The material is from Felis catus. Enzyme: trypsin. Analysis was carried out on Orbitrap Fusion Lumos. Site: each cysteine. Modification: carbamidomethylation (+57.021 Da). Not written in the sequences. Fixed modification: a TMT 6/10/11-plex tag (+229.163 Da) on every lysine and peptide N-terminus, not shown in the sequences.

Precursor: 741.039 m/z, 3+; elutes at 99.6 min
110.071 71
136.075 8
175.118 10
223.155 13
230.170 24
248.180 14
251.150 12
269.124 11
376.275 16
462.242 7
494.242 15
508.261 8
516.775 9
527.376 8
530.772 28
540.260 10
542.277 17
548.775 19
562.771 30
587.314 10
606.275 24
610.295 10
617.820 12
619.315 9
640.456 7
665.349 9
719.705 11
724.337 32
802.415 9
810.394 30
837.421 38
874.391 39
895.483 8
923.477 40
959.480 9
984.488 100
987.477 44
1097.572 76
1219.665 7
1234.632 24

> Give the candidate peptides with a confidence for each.
DM[Oxidation]NPGNLHLFINAYNSR
How sure: high
Runners-up: none

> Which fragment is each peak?
984.488 y8, 1097.572 y9, 110.071 immonium H, 987.477 b7, 923.477 b7-CH4SO, 874.391 b6, 837.421 y7, 724.337 y6, 562.771 b8++, 810.394 b6-CH4SO, 606.275 b3, 1234.632 y10, 230.170 intact tag, 542.277 b3-CH4SO, 223.155 internal LH-CO, 617.820 y10++, 251.150 internal LH, 269.124 internal NPG, 719.705 precursor-CH4SO+++, 175.118 y1, 610.295 y5, 959.480 a7, 619.315 b9++, 136.075 immonium Y